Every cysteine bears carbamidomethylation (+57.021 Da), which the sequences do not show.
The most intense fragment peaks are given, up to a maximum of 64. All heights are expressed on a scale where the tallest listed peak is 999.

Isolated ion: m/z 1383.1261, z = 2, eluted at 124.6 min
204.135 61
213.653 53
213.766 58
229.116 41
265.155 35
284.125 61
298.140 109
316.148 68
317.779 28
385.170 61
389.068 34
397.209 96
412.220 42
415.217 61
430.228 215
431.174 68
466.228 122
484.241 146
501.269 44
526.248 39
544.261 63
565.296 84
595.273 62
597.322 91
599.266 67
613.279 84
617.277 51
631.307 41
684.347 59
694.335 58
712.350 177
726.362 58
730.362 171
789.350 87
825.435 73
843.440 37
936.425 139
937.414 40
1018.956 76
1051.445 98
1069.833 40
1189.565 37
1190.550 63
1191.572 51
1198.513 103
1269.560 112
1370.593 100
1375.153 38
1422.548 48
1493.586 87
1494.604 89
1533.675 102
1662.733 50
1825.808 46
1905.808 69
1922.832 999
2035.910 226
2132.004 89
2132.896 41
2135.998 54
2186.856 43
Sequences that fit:
1. LDSVESVLPYEYTAFDFCQAPEGK: secure
Modified residues: only the fixed ones | Chemical formula: C125H181N27O42S | Precursor mass error: -7.3 ppm | Intensity explained: 68% | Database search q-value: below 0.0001
Marked peaks: y2 204.135 | b2 229.116 | int. PEG 284.125 | b3-H2O 298.140 | b3 316.148 | b4-H2O 397.209 | y4-H2O 412.220 | b4 415.217 | y4 430.228 | int. DSVE 431.174 | y5-NH3 484.241 | y5 501.269 | b5-H2O 526.248 | b5 544.261 | b6-H2O 613.279 | b7-H2O 712.350 | b7 730.362 | y7 789.350 | b8-H2O 825.435 | b8 843.440 | y8 936.425 | y9 1051.445 | y10 1198.513 | y11 1269.560 | y12 1370.593 | y13 1533.675 | y14 1662.733 | y15 1825.808 | y16-NH3 1905.808 | y16 1922.832 | y17 2035.910

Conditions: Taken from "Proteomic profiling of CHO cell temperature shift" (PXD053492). Species sampled: Cricetulus griseus. The sample: strain: CHO-K1 (monoclonal antibody producing); material: cells; medium: SFM-II; treatment: temperature shift to 31 °C. Proteins were cut into peptides with trypsin. Spectra were recorded on Orbitrap Eclipse using HCD fragmentation.